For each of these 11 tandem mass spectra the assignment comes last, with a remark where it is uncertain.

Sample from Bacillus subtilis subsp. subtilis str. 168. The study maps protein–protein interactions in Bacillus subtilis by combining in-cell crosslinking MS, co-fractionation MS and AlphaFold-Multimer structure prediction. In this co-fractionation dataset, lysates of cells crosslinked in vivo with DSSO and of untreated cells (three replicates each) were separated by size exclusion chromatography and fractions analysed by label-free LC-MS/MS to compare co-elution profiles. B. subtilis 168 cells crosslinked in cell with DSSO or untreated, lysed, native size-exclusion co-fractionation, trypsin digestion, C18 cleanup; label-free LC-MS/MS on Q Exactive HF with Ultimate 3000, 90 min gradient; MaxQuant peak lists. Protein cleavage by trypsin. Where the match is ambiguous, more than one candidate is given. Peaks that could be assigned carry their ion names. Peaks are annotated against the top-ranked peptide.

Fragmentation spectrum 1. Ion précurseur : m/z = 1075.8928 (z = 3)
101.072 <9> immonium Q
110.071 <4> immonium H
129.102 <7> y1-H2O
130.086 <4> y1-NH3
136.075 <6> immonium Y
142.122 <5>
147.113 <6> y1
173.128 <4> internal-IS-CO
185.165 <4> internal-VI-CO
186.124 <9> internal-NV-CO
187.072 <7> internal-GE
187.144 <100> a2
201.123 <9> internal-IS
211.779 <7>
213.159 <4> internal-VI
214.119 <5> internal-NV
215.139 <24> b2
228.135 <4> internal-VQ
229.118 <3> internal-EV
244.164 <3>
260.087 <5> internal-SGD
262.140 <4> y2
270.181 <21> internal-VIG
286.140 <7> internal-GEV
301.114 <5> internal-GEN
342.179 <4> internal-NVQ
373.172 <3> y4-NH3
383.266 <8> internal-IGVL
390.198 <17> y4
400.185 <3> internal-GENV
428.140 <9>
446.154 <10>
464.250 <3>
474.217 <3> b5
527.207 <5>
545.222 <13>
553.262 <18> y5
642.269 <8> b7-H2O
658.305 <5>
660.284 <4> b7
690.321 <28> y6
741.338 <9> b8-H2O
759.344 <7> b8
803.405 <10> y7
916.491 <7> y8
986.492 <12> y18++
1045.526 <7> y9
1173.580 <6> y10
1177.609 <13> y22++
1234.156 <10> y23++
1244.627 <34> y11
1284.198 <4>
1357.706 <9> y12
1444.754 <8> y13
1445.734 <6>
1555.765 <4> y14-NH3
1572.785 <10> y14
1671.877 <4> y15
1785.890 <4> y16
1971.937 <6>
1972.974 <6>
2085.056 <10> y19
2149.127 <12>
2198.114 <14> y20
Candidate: TISGDGEVIGVLIGENVQSIAQELIHYGADK
Probability correct: 99%
Not ruled out: none in contention
Cleavages seen: 23 of 30; Order not shown by the fragments: T1-I2, S3-D5, G6-E7, G10-V11, G14-E15, G28-A29

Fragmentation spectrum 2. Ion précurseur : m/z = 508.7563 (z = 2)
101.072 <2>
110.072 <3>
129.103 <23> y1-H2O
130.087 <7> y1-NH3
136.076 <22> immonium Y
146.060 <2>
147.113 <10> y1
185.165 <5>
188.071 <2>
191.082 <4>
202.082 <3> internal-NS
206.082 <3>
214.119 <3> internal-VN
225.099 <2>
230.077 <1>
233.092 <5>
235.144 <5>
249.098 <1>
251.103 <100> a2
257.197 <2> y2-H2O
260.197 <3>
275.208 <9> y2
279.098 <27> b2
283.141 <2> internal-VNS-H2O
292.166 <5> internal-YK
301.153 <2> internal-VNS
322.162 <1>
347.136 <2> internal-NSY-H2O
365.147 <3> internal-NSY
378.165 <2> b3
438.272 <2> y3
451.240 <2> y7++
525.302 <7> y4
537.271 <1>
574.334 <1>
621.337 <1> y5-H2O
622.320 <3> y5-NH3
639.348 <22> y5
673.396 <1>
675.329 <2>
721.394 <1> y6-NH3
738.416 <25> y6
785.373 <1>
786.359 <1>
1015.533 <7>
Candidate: DYVNSYKK
Probability correct: 99%
Not ruled out: none in contention
Cleavages seen: 7 of 7; Order not shown by the fragments: none

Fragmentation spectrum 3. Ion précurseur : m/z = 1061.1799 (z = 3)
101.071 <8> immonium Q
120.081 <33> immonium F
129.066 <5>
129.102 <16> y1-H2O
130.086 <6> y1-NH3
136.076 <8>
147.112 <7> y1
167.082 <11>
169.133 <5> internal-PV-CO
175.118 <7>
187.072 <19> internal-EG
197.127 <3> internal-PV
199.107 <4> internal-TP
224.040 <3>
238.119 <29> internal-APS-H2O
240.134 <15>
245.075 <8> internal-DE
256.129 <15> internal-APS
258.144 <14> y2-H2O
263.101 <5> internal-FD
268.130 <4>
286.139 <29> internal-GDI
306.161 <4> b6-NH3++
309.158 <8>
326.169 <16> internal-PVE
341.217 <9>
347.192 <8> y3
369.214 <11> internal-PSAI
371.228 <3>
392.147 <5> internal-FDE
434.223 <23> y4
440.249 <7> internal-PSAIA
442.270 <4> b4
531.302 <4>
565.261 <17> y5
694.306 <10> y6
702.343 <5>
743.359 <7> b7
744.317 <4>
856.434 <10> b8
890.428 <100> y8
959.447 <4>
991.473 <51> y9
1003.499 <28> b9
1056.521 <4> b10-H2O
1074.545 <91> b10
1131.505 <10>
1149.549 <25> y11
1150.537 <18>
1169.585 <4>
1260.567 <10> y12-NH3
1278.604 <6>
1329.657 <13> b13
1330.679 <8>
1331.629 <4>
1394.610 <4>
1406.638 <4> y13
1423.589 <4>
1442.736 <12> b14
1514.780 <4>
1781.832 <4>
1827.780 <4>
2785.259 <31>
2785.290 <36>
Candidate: KAELEGDIFAPSAIAFDEQSATPVEMSAEK
Probability correct: 99%
Not ruled out: none in contention
Cleavages seen: 16 of 29; Order not shown by the fragments: K1-L4, E5-D7, P11-A13, A15-D17, E18-Q19, S20-A21, P23-V24, A28-E29

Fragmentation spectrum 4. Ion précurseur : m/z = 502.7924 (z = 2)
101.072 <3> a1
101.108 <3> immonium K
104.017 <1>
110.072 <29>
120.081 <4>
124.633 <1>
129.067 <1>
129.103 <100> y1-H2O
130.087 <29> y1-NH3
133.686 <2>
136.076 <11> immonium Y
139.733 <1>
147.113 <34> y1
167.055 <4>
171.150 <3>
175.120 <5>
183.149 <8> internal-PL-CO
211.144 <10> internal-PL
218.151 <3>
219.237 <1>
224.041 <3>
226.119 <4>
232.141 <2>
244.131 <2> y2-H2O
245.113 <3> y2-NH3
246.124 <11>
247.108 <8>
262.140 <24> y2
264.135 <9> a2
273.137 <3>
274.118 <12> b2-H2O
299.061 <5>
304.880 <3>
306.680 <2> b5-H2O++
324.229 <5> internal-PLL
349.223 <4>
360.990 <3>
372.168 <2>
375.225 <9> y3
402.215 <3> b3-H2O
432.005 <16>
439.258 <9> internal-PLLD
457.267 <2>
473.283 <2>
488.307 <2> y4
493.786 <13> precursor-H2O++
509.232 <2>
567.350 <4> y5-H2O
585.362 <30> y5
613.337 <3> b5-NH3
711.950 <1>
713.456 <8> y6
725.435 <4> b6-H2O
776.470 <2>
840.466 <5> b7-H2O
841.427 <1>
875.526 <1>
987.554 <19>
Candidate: QYKPLLDK
Probability correct: 99%
Not ruled out: none in contention
Cleavages seen: 6 of 7; Order not shown by the fragments: Q1-Y2

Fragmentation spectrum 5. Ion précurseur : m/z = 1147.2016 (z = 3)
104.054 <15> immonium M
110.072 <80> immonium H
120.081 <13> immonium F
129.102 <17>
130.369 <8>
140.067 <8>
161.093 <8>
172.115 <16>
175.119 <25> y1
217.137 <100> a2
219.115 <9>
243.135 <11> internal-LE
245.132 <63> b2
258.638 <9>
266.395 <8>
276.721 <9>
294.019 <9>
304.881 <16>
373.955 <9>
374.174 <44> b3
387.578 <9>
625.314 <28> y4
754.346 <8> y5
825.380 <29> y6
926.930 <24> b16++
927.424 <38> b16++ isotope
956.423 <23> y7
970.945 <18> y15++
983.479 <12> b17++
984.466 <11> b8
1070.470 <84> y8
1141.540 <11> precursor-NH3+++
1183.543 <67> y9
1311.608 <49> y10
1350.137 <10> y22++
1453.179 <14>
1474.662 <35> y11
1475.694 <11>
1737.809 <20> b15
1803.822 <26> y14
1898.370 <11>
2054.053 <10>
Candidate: MLEYGFKDDSLSLHTDLYQINMAETYWR
Probability correct: 99%
Not ruled out: none in contention
Cleavages seen: 17 of 27; Order not shown by the fragments: M1-L2, Y4-F6, K7-D8, D9-L13, T25-W27

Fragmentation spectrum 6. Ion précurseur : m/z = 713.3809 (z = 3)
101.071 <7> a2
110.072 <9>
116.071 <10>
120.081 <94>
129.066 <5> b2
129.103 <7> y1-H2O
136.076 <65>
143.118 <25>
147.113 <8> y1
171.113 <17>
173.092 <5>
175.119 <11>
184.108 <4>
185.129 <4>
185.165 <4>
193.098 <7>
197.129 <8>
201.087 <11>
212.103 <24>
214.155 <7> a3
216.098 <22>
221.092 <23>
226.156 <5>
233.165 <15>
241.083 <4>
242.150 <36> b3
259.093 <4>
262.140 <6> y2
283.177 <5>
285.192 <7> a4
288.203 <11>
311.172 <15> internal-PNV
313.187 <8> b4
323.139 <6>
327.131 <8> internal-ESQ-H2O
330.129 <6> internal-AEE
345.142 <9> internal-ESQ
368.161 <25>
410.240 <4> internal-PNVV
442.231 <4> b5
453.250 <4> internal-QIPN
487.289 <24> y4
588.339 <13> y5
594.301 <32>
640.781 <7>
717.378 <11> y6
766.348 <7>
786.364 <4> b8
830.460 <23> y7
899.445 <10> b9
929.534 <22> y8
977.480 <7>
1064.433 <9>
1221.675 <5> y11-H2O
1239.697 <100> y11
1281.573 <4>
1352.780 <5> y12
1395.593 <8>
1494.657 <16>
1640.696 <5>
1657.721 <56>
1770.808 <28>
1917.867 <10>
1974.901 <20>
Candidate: AGLAEESQIPNVVLETPKDK
Probability correct: 99%
Not ruled out: none in contention
Cleavages seen: 13 of 19; Order not shown by the fragments: A1-G2, E6-Q8, P10-V12, P17-K18

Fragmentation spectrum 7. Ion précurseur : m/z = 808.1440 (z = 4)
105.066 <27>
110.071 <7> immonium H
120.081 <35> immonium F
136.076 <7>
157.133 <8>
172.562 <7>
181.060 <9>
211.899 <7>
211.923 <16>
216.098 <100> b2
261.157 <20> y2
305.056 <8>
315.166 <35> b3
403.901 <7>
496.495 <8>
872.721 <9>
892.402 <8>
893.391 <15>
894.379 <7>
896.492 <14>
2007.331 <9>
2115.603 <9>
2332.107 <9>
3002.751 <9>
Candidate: SQVFSTAADNQTAVDIHVLQGERPMSADNK
Probability correct: 60%
Not ruled out: none in contention

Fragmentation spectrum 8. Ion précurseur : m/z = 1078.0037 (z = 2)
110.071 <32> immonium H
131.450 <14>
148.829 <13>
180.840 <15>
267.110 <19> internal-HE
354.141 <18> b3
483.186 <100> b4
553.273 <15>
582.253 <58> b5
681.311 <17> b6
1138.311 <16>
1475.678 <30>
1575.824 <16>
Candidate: TDHEVVGVIENMAYYESAK
Probability correct: 60%
Not ruled out: none in contention

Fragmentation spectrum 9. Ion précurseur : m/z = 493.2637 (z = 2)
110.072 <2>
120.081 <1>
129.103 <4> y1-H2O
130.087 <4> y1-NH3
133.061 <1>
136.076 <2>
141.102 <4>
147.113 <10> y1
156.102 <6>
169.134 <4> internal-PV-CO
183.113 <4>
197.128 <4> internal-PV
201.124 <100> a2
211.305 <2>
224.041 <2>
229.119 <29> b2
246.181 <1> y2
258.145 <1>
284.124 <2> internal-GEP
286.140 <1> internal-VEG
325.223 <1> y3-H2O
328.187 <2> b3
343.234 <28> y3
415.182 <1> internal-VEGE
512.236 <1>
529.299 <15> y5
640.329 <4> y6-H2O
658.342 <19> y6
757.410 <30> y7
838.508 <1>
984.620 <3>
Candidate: DIVEGEPVK
Probability correct: 99%
Not ruled out: none in contention
Cleavages seen: 6 of 8; Order not shown by the fragments: D1-I2, G5-E6

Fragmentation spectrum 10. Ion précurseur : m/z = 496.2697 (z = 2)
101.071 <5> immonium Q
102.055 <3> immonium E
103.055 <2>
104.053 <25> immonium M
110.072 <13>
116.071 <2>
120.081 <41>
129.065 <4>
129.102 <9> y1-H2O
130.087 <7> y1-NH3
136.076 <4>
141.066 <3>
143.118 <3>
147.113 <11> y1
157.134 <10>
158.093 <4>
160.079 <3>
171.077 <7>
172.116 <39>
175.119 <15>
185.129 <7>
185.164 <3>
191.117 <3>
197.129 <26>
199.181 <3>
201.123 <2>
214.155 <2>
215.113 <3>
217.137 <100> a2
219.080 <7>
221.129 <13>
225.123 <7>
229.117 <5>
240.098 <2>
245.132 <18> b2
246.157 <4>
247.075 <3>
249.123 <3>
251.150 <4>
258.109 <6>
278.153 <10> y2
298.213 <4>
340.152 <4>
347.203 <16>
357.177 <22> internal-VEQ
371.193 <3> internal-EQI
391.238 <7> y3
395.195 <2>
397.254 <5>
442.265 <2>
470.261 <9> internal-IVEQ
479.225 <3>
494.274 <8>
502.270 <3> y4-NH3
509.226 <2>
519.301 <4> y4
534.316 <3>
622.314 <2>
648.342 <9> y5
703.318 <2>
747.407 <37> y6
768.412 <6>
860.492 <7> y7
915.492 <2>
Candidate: MIVEQIMK
Probability correct: 99%
Not ruled out: none in contention
Cleavages seen: 7 of 7; Order not shown by the fragments: none

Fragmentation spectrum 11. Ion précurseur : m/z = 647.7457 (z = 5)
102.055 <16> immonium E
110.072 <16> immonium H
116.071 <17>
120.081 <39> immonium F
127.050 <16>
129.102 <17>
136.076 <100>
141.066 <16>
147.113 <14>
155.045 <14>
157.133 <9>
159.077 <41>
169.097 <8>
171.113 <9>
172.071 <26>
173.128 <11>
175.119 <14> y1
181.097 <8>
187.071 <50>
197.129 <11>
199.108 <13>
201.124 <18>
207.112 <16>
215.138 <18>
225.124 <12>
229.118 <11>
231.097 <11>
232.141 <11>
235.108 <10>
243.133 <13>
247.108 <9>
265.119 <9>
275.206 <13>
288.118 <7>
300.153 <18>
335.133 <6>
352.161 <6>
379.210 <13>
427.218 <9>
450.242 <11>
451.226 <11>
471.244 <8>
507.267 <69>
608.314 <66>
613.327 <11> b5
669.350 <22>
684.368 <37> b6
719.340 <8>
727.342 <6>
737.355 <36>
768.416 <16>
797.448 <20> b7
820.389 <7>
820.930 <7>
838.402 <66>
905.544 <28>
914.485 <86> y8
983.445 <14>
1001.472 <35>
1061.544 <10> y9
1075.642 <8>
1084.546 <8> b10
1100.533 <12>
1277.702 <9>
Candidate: IREVDALTGEILGDRDHVAIFPASHFVTR
Probability correct: 90%
Not ruled out: none in contention
Cleavages seen: 7 of 28; Order not shown by the fragments: I1-D5, T8-E10, I11-I20, P22-T28